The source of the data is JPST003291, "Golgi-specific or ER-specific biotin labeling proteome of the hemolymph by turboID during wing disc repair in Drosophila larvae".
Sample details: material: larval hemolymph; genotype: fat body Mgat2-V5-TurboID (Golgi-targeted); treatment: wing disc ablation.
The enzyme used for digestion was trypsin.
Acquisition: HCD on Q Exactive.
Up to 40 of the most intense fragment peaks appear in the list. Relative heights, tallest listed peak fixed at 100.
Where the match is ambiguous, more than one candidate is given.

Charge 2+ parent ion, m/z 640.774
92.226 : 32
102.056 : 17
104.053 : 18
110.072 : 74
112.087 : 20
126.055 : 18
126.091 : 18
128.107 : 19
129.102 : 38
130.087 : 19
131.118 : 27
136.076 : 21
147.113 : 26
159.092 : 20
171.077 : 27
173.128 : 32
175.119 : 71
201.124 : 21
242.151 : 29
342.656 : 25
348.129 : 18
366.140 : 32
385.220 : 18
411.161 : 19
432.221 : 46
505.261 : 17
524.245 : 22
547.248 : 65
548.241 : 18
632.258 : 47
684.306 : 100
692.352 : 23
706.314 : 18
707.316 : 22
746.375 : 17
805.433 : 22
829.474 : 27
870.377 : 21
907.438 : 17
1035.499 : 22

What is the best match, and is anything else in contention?
* (pyro)-QANNWHDQER [near certain, 99%]

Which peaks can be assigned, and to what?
{"immonium E": 102.056, "immonium H": 110.072, "immonium R-NH3": 112.087, "immonium W": 159.092, "y1": 175.119, "y5 2+": 342.656, "b4": 411.161, "y3": 432.221, "y4": 547.248, "prec-NH3 2+": 632.258, "y5": 684.306, "y6": 870.377}